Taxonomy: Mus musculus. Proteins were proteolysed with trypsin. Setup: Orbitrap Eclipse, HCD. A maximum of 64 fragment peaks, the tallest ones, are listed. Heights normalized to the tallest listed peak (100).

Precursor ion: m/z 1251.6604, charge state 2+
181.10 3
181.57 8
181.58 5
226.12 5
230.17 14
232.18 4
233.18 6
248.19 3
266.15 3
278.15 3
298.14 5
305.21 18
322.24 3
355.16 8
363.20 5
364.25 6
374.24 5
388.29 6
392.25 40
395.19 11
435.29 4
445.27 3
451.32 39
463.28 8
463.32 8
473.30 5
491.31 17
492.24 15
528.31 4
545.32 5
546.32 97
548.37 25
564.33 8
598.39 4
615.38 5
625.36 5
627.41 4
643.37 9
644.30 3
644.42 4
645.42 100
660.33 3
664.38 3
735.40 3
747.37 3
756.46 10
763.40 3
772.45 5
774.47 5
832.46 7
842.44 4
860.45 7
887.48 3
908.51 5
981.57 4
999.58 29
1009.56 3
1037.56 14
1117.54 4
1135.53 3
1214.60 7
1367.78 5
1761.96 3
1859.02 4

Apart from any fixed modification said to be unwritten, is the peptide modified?
Reportable modification: yes; a TMTpro tag on the N-terminus, phosphorylation on T3 and a TMTpro tag on K18.

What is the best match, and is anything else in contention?
(+304.21)-SAT(+79.97)PPPAEPASLPQEPPK(+304.21) (confident, 98%)

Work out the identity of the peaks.
- 226.12: internal PQ
- 266.15: internal PPA
- 298.14: internal PAE
- 305.21: whole tag
- 355.16: internal PQE
- 363.20: internal PPPA
- 364.25: a1
- 392.25: b1
- 395.19: internal PPAE
- 435.29: a2
- 445.27: b2-H2O
- 451.32: y1
- 463.28: b2
- 492.24: internal PPPAE
- 546.32: b3-H3PO4
- 548.37: y2
- 627.41: y3-H2O
- 643.37: b4-H3PO4
- 644.30: b3
- 645.42: y3
- 756.46: y4-H2O
- 774.47: y4
- 908.51: b7-H3PO4
- 981.57: y6-H2O
- 999.58: y6
- 1037.56: b8-H3PO4
- 1135.53: b8
- 1367.78: y10
- 1761.96: y14
- 1859.02: y15

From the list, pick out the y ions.
y1, y2, y3, y4, y6, y10, y14 and y15.